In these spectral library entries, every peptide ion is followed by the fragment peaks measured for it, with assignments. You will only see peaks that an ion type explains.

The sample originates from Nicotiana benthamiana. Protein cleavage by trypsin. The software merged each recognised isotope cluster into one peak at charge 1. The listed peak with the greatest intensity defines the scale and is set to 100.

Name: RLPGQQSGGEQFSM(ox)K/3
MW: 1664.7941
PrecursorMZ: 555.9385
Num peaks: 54
101.0708 43 immonium Q
102.0548 10 immonium E
120.0806 13 immonium F
129.1021 16 y1-H2O+
130.0861 6 y1-NH3+
145.0607 4 internal-SG
147.1125 14 y1+
159.0763 3 internal-GE-CO
175.1188 6 b3-H2O++
183.1491 4 internal-LP-CO
184.1259 3 b3++
187.0712 7 internal-GE
198.0872 3 internal-QS-H2O
211.1440 2 internal-LP
212.6367 3 b4++
216.0976 4 internal-QS
242.1973 9 a2+
244.0925 5 internal-GGE
270.1923 60 b2+
283.1398 13 internal-PGQ
294.1477 8 y2+
317.1820 6 y3-CH4SO+
319.6518 6 y5-H2O++
375.2063 5 b7-H2O++
381.1790 25 y3+
403.7170 3 b8-H2O++
424.2661 42 b4+
441.2331 3 b9++
464.2503 9 y4-CH4SO+
524.3296 24 a5+
528.2479 23 y4+
552.3248 100 b5+
592.3103 6 y5-CH4SO+
638.2970 3 y5-H2O+
639.2804 9 y5-NH3+
652.3910 7 a6+
656.3069 18 y5+
663.3578 9 b6-NH3+
680.3831 38 b6+
739.4195 3 a7+
750.3914 3 b7-NH3+
767.4144 19 b7+
778.3713 11 y7-CH4SO+
785.3481 5 y6+
824.4398 4 b8+
835.3923 23 y8-CH4SO+
842.3657 13 y7+
899.3912 45 y8+
922.4255 23 y9-CH4SO+
968.4084 4 y9-H2O+
986.4229 35 y9+
1010.5010 3 b10+
1096.4698 11 y10-H2O+
1097.4587 4 y10-NH3+
Confidence: 99%

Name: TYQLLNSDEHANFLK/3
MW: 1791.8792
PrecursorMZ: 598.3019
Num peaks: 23
101.0709 32 immonium Q
102.0549 12 immonium E
110.0712 27 immonium H
120.0807 75 immonium F
129.1022 60 y1-H2O+
130.0862 20 y1-NH3+
136.0756 57 immonium Y
147.1128 38 y1+
237.1233 100 a2+
261.1600 17 y4++
265.1181 15 b2+
393.1772 9 b3+
478.2396 8 y8-H2O++
592.3461 7 y5+
729.4049 8 y6+
973.4786 8 y8+
1060.5005 9 y9+
1156.5380 7 y10-H2O+
1174.5497 45 y10+
1287.6353 19 y11+
1400.7205 11 y12+
1510.7698 8 y13-H2O+
1511.7562 18 y13-NH3+
Confidence: 99%